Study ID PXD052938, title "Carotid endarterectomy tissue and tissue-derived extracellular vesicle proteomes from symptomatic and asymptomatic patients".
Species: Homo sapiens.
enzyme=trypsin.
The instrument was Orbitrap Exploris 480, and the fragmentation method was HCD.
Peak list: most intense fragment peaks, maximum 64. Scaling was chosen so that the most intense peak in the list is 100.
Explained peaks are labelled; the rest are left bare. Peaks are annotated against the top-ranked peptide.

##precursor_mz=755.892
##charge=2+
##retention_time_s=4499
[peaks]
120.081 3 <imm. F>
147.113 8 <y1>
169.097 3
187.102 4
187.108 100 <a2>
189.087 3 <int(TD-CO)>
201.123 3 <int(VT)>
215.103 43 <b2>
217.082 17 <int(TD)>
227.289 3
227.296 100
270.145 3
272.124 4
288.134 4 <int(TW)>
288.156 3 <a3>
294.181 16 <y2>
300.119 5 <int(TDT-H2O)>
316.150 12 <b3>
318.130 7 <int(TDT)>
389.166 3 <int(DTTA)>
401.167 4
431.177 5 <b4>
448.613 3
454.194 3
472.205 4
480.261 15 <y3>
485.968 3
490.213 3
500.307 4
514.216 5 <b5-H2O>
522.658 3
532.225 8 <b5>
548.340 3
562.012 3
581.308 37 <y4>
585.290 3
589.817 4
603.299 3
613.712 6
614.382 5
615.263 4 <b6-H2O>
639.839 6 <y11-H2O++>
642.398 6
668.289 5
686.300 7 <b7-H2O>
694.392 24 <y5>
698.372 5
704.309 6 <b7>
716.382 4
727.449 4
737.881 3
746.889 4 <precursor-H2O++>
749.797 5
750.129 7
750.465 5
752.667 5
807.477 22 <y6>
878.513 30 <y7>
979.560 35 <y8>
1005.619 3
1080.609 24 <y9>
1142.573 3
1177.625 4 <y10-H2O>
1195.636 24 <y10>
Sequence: DVTDTTALITWFK
Probability: 99%
Modifications: none | Chemical formula: C70H107N15O22 | Monoisotopic mass: 1509.7715 Da | Source protein: Tenascin (TNC, P24821)